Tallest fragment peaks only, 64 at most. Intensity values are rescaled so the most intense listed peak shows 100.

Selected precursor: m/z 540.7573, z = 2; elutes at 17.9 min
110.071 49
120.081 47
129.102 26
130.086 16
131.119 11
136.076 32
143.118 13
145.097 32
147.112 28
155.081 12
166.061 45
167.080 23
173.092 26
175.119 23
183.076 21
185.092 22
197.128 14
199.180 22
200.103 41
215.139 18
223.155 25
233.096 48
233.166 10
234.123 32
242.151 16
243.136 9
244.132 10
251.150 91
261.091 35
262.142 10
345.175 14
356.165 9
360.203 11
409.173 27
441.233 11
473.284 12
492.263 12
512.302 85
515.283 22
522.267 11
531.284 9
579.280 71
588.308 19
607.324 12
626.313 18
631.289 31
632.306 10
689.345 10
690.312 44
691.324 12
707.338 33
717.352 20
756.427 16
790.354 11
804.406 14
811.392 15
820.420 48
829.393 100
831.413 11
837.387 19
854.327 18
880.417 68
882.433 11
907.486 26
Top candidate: EMLQGIM(+15.99)DK (0.99)
Formula: C44H77N11O16S2; Precursor error: +0.9 ppm; Cleavages seen: 7 of 8; Residues whose order the peaks leave open: E1-M2
Peak identities:
129.102,y1-H2O
130.086,y1-NH3
147.112,y1
233.096,a2
244.132,y2-H2O
261.091,b2
262.142,y2
345.175,y3-CH4SO
356.165,b3-H2O
409.173,y3
515.283,y5-CH4SO
522.267,y4
579.280,y5
690.312,y6-NH3
707.338,y6
756.427,y7-CH4SO
820.420,y7

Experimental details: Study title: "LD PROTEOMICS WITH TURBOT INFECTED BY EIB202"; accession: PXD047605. Sample from Scophthalmus maximus. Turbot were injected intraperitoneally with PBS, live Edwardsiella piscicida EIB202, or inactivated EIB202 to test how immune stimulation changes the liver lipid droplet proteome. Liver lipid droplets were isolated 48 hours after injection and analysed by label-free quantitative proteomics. The sample: material: liver lipid droplets; time: 48 hours post-injection; treatment: PBS injection (control). Proteins were cut into peptides with trypsin. Instrument = Q Exactive HF; fragmentation = HCD.